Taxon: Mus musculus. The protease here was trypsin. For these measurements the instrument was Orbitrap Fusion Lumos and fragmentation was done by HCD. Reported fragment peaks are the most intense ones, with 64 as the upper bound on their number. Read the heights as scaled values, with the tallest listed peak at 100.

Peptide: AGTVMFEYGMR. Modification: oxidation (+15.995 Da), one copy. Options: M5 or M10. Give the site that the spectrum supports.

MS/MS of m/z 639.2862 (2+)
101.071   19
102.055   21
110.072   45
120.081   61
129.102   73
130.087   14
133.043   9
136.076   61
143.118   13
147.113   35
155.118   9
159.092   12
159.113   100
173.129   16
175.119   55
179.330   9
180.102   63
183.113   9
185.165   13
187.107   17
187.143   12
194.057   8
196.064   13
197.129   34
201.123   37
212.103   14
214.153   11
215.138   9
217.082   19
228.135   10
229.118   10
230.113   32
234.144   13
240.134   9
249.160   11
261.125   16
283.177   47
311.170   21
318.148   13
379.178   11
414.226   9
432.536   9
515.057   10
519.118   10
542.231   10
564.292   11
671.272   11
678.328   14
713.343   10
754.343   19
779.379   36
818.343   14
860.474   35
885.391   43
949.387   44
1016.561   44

With the modification at M10, the peptide reads AGTVMFEYGM(ox)R. It is M10, and not M5, that fits y3 at 379.178, y5 at 671.272 and y6 at 818.343.

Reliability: 99%
Fragment assignments:
ion	m/z
y1	175.12
y3	379.18
y4	542.23
y5	671.27
y6	818.34
y7	949.39
b3	230.11
y6-CH4SO	754.34
y7-CH4SO	885.39
b3-H2O	212.10
b4-H2O	311.17
a2	101.07
imm E	102.06
imm F	120.08
imm Y	136.08